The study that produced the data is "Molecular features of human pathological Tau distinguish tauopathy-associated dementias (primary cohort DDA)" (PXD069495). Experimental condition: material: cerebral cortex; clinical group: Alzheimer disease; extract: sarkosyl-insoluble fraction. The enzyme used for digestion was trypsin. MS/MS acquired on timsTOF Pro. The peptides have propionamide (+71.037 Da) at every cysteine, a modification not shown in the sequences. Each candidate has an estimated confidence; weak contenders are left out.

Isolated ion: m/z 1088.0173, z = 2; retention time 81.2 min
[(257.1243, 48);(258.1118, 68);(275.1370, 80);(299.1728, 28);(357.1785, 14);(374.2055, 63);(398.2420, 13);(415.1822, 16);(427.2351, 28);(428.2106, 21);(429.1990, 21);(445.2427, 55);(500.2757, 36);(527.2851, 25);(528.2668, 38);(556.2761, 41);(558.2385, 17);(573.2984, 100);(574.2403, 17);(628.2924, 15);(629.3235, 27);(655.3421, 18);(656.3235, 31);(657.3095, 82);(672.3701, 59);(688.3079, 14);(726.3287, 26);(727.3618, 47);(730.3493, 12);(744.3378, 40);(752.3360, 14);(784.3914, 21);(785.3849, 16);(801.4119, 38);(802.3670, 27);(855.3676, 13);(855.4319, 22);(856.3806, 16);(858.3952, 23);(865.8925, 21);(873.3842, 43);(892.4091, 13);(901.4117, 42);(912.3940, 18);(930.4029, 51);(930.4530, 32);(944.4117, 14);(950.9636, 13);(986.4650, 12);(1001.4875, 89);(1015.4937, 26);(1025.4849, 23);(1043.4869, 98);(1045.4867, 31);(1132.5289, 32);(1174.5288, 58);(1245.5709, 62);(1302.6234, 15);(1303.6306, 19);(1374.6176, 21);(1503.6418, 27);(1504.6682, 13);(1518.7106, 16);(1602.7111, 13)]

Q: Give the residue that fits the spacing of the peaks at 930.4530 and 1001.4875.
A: Between the peaks lies a gap of 71.0345, matching alanine (A), for which the residue mass is 71.0371.

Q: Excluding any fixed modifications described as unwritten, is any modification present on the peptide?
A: Modifications to report: none.

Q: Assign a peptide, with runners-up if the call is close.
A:
1. VAEDLESEGLMAEEVQAVQQ, confident

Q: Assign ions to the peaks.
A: {"275.1370": "y2", "374.2055": "y3", "445.2427": "y4", "573.2984": "y5", "672.3701": "y6", "801.4119": "y7", "930.4530": "y8", "1001.4875": "y9", "1132.5289": "y10", "1302.6234": "y12", "1518.7106": "y14", "415.1822": "b4", "528.2668": "b5", "657.3095": "b6", "744.3378": "b7", "873.3842": "b8", "930.4029": "b9", "1043.4869": "b10", "1174.5288": "b11", "1245.5709": "b12", "1374.6176": "b13", "1503.6418": "b14", "1602.7111": "b15", "257.1243": "y2-H2O", "258.1118": "y2-NH3", "357.1785": "y3-NH3", "428.2106": "y4-NH3", "556.2761": "y5-NH3", "655.3421": "y6-NH3", "784.3914": "y7-NH3", "726.3287": "b7-H2O", "855.3676": "b8-H2O", "912.3940": "b9-H2O", "1025.4849": "b10-H2O", "1015.4937": "a10", "299.1728": "int(VQA)", "398.2420": "int(VQAV)", "429.1990": "int(AEDL)", "1303.6306": "y12 isotope"}

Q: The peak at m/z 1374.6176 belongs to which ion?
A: The ion b13 gives the peak at m/z 1374.6176; it corresponds to the first 13 residues (VAEDLESEGLMAE), charge 1+.

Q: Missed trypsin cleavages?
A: The peptide contains none.

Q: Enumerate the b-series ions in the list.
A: b4, b5, b6, b7, b8, b9, b10, b11, b12, b13, b14 and b15.